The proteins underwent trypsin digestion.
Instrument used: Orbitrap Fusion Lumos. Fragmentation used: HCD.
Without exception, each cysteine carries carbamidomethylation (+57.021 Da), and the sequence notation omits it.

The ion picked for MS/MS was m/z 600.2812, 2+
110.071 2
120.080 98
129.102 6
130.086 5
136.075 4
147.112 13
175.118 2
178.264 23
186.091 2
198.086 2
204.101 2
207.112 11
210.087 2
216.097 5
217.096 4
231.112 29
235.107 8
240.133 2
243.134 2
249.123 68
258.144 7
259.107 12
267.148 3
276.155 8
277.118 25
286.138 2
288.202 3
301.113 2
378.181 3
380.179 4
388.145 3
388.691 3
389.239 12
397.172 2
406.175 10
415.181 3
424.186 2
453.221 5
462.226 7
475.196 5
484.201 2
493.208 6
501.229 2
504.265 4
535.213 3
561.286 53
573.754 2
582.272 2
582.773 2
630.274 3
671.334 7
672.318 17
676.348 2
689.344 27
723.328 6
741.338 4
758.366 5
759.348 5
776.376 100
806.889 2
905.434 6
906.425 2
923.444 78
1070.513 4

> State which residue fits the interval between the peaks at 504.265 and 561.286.
A gap of 57.021 fits glycine (G), residue mass 57.021.

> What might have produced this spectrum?
- EFFSQGDLEK	99%

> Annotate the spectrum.
* 120.080 = imm F
* 129.102 = y1-18
* 130.086 = y1-17
* 147.112 = y1
* 198.086 = internal SQ-18
* 207.112 = internal FS-28
* 216.097 = internal SQ
* 217.096 = internal FS-18
* 235.107 = internal FS
* 243.134 = internal LE
* 249.123 = a2
* 258.144 = y2-18
* 259.107 = b2-18
* 276.155 = y2
* 277.118 = b2
* 286.138 = internal GDL
* 301.113 = internal QGD
* 380.179 = y7-17(2+)
* 388.145 = internal SQGD
* 388.691 = y7(2+)
* 389.239 = y3
* 406.175 = b3-18
* 415.181 = internal GDLE
* 424.186 = b3
* 453.221 = y8-18(2+)
* 462.226 = y8(2+)
* 493.208 = b4-18
* 504.265 = y4
* 561.286 = y5
* 671.334 = y6-18
* 672.318 = y6-17
* 689.344 = y6
* 758.366 = y7-18
* 759.348 = y7-17
* 776.376 = y7
* 905.434 = y8-18
* 906.425 = y8-17
* 923.444 = y8
* 1070.513 = y9

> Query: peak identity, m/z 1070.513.
The signal at m/z 1070.513 corresponds to y9, namely the last 9 residues (FFSQGDLEK), charge 1+.

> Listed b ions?
b2 and b3.